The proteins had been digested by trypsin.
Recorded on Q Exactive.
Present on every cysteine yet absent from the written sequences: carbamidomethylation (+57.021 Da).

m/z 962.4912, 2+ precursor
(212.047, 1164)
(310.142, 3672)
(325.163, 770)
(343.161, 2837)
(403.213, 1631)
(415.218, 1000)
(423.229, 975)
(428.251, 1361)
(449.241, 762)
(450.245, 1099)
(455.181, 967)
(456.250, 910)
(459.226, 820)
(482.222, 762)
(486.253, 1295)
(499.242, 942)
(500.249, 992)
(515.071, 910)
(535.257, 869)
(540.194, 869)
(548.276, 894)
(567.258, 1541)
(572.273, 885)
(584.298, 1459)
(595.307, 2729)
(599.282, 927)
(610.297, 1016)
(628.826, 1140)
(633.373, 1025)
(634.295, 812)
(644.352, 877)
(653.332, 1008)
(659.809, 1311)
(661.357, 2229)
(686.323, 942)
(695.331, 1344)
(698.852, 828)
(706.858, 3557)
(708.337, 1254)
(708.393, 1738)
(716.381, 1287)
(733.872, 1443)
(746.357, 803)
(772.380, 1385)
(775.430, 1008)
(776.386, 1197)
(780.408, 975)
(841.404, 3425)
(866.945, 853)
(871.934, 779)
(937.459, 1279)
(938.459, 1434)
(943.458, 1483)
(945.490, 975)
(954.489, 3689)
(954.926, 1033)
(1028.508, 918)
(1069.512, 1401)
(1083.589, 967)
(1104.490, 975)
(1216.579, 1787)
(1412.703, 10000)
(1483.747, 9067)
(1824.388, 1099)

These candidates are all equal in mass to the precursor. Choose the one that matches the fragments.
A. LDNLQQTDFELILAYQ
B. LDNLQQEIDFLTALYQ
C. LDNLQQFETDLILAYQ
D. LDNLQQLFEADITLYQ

B, which is LDNLQQEIDFLTALYQ.

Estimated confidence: 99%
Assigned peaks: 1412.703 -> b12-H2O, 1483.747 -> b13-H2O, 954.489 -> b8, 310.142 -> y2, 841.404 -> b7, 343.161 -> b3, 595.307 -> y5, 1216.579 -> b10, 708.393 -> y6, 584.298 -> b5, 938.459 -> b8-NH3 isotope, 1069.512 -> b9, 428.251 -> a4, 695.331 -> b6-NH3, 937.459 -> b8-NH3, 423.229 -> y3, 1083.589 -> y9, 456.250 -> b4, 449.241 -> int TALY